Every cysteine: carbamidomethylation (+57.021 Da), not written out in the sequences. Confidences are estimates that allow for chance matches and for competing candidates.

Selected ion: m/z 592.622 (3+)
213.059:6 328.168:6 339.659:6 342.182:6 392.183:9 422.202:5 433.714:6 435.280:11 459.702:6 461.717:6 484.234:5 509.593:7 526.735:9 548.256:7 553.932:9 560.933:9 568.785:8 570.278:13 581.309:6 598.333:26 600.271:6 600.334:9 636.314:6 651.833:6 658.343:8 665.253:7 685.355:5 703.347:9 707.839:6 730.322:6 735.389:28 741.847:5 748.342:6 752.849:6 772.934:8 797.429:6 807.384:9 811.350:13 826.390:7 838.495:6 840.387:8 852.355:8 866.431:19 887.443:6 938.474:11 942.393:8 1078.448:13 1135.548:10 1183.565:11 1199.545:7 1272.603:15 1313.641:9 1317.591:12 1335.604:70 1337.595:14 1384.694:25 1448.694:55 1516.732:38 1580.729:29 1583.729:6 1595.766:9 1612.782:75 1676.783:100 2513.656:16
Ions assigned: y4 at 598.333, y5 at 735.389, y6 at 866.431, y6++ at 433.714, y10 at 1335.604, y11 at 1448.694, y13 at 1676.783, b3 at 328.168, y4-NH3 at 581.309, y11-CH4SO at 1384.694, y13-CH4SO at 1612.782, b13-H2O at 1583.729, internal PMI at 342.182
Assignment: VPMIHNM[+15.9949]AMHYLFR
Match confidence: 98%
Other contenders: none
Modifications: oxidation on M7; Chemical formula: C80H122N22O18S3; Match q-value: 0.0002; Protein's organism: Mus musculus; Precursor neutral mass: 1774.844 Da; Order not shown by the fragments: P2-M3, H5-A8, Y11-R14

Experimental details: The sample was obtained from Mus musculus. Sample conditions: material: sperm from caudal epididymis; time: 8 weeks old; multiplexed genotypes: Tmem232 knockout and wild type. enzyme=trypsin. Note that the instrument was timsTOF Pro. Note that fragments of known charge are reported as if singly charged.